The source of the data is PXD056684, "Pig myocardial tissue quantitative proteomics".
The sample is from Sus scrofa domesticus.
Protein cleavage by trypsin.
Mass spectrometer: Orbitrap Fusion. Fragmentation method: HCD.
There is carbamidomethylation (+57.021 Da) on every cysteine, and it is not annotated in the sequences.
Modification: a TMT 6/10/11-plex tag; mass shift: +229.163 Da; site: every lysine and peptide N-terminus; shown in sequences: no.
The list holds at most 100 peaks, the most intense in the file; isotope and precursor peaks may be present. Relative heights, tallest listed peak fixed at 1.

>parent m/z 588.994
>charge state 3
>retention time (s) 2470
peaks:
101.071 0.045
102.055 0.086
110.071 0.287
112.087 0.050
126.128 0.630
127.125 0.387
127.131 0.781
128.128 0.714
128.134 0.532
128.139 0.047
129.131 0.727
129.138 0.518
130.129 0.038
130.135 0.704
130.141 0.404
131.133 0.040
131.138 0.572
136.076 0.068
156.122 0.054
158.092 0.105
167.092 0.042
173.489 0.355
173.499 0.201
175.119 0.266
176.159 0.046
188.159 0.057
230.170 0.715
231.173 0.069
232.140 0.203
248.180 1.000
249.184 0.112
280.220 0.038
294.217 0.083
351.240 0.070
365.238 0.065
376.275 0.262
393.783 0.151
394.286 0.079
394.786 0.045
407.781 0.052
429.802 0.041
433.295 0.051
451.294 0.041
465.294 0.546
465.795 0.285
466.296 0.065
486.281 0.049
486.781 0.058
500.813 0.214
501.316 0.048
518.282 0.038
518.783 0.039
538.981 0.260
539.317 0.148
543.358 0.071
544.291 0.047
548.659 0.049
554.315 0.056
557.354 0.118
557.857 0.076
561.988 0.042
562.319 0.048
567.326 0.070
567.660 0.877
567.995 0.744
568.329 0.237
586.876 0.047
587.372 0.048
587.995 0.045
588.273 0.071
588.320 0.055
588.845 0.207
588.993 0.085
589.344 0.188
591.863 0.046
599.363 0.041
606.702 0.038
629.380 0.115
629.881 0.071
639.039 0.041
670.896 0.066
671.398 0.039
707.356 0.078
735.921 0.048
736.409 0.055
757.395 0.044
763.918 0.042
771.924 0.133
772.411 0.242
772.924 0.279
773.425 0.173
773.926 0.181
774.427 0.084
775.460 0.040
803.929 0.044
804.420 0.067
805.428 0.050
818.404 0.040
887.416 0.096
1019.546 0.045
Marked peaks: y1 +R = 175.12, y2 +G = 232.14, b1++ +K = 294.22, b2++ +N = 351.24, b3++ +I = 407.78, b4++ +D = 465.29, b5++ +A = 500.81, b6++ +L = 557.35, b8++ +SG = 629.38, y1-NH3 = 158.09, y6-CH4SO = 588.27, y9-CH4SO = 887.42, b7-H2O++ = 591.86, precursor-CH4SO+++ = 567.66, precursor+++ = 588.99, Imm-E = 102.06, Imm-R-NH3 = 112.09, whole tag = 230.17, tag reporter = 126.13, tag reporter = 127.13, tag reporter = 127.13, tag reporter = 128.13, tag reporter = 128.13, tag reporter = 128.14, tag reporter = 129.13, tag reporter = 129.14, tag reporter = 130.13, tag reporter = 130.14, tag reporter = 130.14, tag reporter = 131.13, tag reporter = 131.14, whole tag isotope = 231.17, b4++ isotope = 465.80, b4++ 2nd isotope = 466.30, b5++ isotope = 501.32, b6++ isotope = 557.86, precursor-CH4SO+++ isotope = 568.00, precursor-CH4SO+++ 2nd isotope = 568.33, b8++ isotope = 629.88
Top hit: KNIDALSGM(ox)EGR
Estimated confidence: 99%
Modifications: oxidation on M9 | Elemental formula: C68[13C]8H131N19[15N]2O24S | Theoretical neutral mass: 1763.9606 Da | Backbone bonds with an ion: 9 of 11 | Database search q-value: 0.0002 | Measured neutral mass: 1763.960 Da | Order not fixed by the main ion series: S7-G8, M9-E10